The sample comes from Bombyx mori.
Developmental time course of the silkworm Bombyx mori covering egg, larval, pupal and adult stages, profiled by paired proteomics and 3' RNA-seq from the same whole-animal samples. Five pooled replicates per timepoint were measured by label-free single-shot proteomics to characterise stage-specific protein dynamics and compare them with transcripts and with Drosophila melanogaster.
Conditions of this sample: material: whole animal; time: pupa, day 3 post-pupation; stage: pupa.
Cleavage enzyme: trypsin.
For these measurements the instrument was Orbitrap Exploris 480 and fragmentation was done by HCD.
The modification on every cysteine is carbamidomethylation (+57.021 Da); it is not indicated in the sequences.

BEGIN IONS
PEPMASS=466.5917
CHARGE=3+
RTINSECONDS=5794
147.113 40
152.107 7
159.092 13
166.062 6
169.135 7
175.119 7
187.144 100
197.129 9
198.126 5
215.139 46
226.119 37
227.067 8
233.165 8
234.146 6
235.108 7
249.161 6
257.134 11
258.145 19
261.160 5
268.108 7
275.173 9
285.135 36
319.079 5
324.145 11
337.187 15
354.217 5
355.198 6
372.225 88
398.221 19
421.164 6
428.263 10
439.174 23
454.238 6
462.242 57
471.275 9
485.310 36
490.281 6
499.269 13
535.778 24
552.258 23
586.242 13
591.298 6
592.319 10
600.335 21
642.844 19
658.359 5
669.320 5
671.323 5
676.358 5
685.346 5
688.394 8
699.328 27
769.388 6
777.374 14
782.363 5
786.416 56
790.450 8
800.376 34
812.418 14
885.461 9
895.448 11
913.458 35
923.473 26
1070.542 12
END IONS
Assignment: ITLFHWDLPQK
Estimated probability: 0.99
Next best: -
Mods: none | Elemental formula: C68H100N16O16 | Calculated monoisotopic mass: 1396.7503 Da | Precursor error: +2.1 ppm | Bonds covered: 10 of 10 | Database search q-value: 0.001 | Protein match: Cytosolic beta-glucosidase (A0A8R2R4L7) | Protein positions: 138-148 | Termini: one end was not made by the enzyme | Order not fixed by the main ion series: none
Peak annotations: a2 at 187.14, y3 at 372.23, y7++ at 462.24, y6 at 786.42, b2 at 215.14, y1 at 147.11, int(PQ) at 226.12, int(FH) at 285.14, y4 at 485.31, b7 at 913.46, y7 at 923.47, y8++ at 535.78, int(HWDL) at 552.26, int(HWD) at 439.17, y5 at 600.34, y2-NH3 at 258.15, int(LFH) at 398.22, y10++ at 642.84, int(FHWD) at 586.24, imm W at 159.09, int(TLFH) at 499.27, y8 at 1070.54, int(HW) at 324.15, b7-H2O at 895.45, y9++ at 592.32, b2-H2O at 197.13, a7 at 885.46, y2 at 275.17, int(LF-CO) at 233.17, y3-NH3 at 355.20, y6-NH3 at 769.39, int(PQ-CO) at 198.13, y3-H2O at 354.22, int(LF) at 261.16